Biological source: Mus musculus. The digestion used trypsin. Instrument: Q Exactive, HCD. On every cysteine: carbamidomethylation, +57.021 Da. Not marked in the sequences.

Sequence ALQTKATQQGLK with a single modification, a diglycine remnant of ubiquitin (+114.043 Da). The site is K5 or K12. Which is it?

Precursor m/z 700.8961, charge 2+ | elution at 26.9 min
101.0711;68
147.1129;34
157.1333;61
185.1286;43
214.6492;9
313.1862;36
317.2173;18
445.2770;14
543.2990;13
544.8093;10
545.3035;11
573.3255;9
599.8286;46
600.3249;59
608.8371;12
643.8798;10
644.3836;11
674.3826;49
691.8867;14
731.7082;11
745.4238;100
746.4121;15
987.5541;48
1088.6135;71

A fit to y1 at 147.1129, y6 at 674.3826 and y7 at 745.4238 is obtained with K5 and not with K12. Assigned site K5: ALQTK[GG]ATQQGLK.

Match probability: 99%
Explained peaks:
y1 147.1129
y3 317.2173
y4 445.2770
y5 573.3255
y6 674.3826
y7 745.4238
y8 987.5541
y9 1088.6135
y9++ 544.8093
y10++ 608.8371
b2 185.1286
b3 313.1862
y10-H2O++ 599.8286
y10-NH3++ 600.3249
a2 157.1333
precursor-H2O++ 691.8867
imm. Q 101.0711